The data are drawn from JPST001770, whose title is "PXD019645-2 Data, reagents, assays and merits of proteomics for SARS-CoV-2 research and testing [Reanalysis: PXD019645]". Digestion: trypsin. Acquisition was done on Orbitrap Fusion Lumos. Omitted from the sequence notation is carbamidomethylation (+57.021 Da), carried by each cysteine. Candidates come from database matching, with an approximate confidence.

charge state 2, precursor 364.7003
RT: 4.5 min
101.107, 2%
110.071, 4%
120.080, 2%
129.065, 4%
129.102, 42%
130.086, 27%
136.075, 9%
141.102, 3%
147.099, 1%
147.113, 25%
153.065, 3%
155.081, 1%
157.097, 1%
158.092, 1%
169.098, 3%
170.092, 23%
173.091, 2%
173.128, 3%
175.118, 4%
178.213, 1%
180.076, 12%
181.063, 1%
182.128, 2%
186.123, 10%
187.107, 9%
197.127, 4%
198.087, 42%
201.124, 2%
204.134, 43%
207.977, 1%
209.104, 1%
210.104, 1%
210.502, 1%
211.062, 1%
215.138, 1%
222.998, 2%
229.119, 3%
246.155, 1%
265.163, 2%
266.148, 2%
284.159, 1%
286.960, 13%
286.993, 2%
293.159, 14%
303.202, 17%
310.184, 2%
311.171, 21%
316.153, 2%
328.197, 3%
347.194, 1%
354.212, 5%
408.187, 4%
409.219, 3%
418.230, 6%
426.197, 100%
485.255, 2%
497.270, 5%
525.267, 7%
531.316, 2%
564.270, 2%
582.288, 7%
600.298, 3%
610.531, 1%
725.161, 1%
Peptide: APAAVDGK
Reliability: 0.80
Other possibilities: anything else 0.20
Assignments: imm K at 101.107; y(1)-H2O+ at 129.102; y(1)-NH3+ at 130.086; a(2)+ at 141.102; y(1)+ at 147.113; b(2)+ at 169.098; y(2)-H2O+ at 186.123; y(2)-NH3+ at 187.107; y(2)+ at 204.134; b(4)-H2O+ at 293.159; b(4)+ at 311.171; y(4)+ at 418.230; a(6)+ at 497.270; b(6)+ at 525.267; b(7)-H2O+ at 564.270; b(7)+ at 582.288